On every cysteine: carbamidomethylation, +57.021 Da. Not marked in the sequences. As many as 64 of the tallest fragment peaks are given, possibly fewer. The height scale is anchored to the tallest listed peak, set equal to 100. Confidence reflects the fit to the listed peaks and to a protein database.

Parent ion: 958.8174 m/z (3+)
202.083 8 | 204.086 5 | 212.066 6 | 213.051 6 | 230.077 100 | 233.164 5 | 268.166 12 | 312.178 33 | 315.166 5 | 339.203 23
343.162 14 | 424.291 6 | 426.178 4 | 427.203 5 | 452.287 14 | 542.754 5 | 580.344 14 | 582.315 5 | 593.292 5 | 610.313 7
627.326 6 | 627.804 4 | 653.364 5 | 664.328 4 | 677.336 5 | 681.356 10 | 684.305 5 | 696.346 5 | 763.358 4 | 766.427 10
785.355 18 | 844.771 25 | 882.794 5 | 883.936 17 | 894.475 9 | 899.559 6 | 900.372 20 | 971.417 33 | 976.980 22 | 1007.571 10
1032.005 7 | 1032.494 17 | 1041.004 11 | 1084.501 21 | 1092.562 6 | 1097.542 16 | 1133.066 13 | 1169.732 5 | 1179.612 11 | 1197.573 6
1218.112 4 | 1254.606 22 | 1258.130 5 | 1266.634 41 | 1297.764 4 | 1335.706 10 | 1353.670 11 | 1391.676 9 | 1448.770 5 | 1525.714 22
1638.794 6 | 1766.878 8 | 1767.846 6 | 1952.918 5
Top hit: DNLPGLAIQWGAIGDVGLLADTQEDHR (near certain)
Mods: none; Monoisotopic mass: 2873.4308 Da; Intensity explained: 80%; Bonds covered: 20 of 26; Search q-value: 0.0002; From protein: Uncharacterized protein (PSYICH_LOCUS4384, A0A9P0CR35); Position in protein: 1840-1866; Observed mass: 2873.430 Da
Fragment assignments: 230.077 (b2), 1266.634 (y24++), 971.417 (y8), 312.178 (y2), 339.203 (internal PGLA), 1525.714 (y14), 976.980 (y18++), 1254.606 (y11), 1084.501 (y9), 900.372 (y7), 785.355 (y6), 1032.494 (y19-NH3++), 883.936 (y17++), 1097.542 (y20++), 452.287 (internal PGLAI), 580.344 (internal PGLAIQ), 343.162 (b3), 1133.066 (y21++), 268.166 (internal LPG), 1041.004 (y19++), 1353.670 (y12), 681.356 (b7), 1766.878 (y17), 202.083 (a2), 610.313 (b6), 1032.005 (y19-H2O++), 1638.794 (y15), 213.051 (b2-NH3), 1197.573 (y10), 212.066 (b2-H2O), 315.166 (a3), 593.292 (b6-NH3), 1258.130 (y24-NH3++), 542.754 (y9++), 427.203 (y3), 684.305 (y5), 677.336 (y12++), 1952.918 (y18), 653.364 (a7), 664.328 (b7-NH3), 763.358 (y14++), 627.804 (y11++), 1218.112 (y23++)

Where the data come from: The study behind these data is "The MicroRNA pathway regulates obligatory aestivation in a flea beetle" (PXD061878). Sample from Psylliodes chrysocephalus. The protein sample was treated with trypsin for digestion. Fragmentation was carried out by HCD, with Q Exactive as the instrument.